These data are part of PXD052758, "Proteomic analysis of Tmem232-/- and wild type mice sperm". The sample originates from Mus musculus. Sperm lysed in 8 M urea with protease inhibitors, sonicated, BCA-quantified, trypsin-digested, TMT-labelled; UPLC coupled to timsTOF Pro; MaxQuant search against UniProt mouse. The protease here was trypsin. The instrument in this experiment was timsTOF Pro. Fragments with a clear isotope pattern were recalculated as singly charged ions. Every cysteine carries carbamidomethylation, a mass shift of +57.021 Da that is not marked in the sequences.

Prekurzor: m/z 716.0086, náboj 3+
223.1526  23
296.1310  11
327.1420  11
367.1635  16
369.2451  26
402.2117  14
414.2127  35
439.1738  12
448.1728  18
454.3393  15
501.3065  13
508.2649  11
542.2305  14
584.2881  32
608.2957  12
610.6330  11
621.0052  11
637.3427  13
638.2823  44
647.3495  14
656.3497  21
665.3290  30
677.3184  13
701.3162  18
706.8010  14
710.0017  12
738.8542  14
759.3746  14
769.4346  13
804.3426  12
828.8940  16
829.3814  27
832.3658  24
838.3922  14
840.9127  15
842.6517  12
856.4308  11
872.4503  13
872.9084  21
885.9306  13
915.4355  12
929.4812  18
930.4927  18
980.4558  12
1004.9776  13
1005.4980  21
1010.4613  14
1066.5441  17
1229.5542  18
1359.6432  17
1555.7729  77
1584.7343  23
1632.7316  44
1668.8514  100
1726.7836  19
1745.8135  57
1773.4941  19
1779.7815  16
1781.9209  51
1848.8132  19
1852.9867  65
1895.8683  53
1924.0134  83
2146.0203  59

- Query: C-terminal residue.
  V, valine.

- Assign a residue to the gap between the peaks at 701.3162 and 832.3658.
  The interval measures 131.0496 and matches methionine (M), residue mass 131.0405.

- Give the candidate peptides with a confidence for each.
  1. HLYTADMFTHGIQSAAHFV (confidence 0.99)

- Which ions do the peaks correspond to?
  - y3, 402.21
- y7, 759.37
- y8, 872.45
- y9, 929.48
- y10, 1066.54
- y11(2+), 584.29
- y17, 1895.87
- y18(2+), 1004.98
- b3, 414.21
- b6, 701.32
- b7, 832.37
- b16(2+), 872.91
- b14-H2O, 1584.73
- b16-H2O, 1726.78
- a2, 223.15
- prec-H2O(3+), 710.00
- prec, 2146.02
- y9 isotope, 930.49